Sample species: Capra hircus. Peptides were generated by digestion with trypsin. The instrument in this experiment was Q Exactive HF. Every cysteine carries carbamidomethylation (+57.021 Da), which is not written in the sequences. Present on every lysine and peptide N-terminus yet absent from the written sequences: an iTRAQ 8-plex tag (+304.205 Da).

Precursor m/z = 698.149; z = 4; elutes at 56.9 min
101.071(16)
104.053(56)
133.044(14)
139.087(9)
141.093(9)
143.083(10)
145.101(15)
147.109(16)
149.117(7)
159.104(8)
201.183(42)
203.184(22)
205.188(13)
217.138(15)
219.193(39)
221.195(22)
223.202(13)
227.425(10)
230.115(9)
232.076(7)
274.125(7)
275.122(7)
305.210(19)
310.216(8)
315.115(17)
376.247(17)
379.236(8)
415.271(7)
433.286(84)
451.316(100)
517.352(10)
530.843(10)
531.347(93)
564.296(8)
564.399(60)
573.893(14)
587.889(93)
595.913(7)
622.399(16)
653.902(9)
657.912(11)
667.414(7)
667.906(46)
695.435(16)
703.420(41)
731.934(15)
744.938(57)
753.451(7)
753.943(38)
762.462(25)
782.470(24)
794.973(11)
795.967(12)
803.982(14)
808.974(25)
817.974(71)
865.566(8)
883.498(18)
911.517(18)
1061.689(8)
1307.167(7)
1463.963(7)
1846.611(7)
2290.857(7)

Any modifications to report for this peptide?
No modification to report.

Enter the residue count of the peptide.
It contains 17 residues.

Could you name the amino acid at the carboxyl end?
Residue: lysine (K).

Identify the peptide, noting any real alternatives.
AGKPVICATQMLESMIK
Probability: 99%
Close rivals: none found

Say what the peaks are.
| m/z | ion |
|---|---|
| 101.071 | immonium Q |
| 104.053 | immonium M |
| 133.044 | immonium C(cam) |
| 305.210 | whole tag |
| 376.247 | b1+ |
| 433.286 | b3++ |
| 451.316 | y1+ |
| 531.347 | b5++ |
| 564.399 | y2+ |
| 587.889 | b6++ |
| 667.906 | b7++ |
| 695.435 | y3+ |
| 703.420 | b8++ |
| 744.938 | b9-H2O++ |
| 753.943 | b9++ |
| 782.470 | y4+ |
| 808.974 | b10-H2O++ |
| 817.974 | b10++ |
| 865.566 | b3+ |
| 883.498 | b11++ |
| 911.517 | y5+ |
| 1061.689 | b5+ |

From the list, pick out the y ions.
y1, y2, y3, y4 and y5.

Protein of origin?
Pyruvate kinase (PKM, A0A452ET82), residues 320 to 336.

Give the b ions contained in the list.
b1, b3, b5, b6, b7, b8, b9, b10 and b11.